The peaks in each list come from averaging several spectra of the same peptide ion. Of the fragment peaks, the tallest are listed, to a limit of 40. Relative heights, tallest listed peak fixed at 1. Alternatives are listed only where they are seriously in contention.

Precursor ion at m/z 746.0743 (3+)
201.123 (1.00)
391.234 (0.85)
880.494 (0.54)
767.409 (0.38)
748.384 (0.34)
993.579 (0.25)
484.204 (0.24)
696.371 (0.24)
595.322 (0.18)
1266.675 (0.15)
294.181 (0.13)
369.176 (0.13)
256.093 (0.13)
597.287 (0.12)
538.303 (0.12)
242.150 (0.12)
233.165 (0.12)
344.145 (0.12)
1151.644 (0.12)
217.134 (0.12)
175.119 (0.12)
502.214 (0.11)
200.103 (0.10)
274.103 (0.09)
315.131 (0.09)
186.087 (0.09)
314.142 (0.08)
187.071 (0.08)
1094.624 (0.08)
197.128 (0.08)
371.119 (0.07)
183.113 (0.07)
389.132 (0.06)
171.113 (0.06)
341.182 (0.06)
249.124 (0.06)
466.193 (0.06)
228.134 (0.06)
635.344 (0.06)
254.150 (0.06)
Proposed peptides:
#1 LRGSTARDLDGTILATGFPFK, 0.99
PTMs: none
Molecular formula: C100H162N28O30
Monoisotopic mass: 2235.2012 Da
Protein's organism: Escherichia coli
Order not shown by the fragments: L1-L9, F20-K21
Fragment assignments: [(256.09, "int DGT-H2O"), (274.10, "int DGT"), (294.18, "y2"), (344.15, "int DLD"), (391.23, "y3"), (538.30, "y4"), (595.32, "y5"), (696.37, "y6"), (767.41, "y7"), (880.49, "y8"), (993.58, "y9"), (1094.62, "y10"), (1151.64, "y11"), (1266.68, "y12")]

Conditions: Sample source (organism): Escherichia coli. Dissociation method: HCD.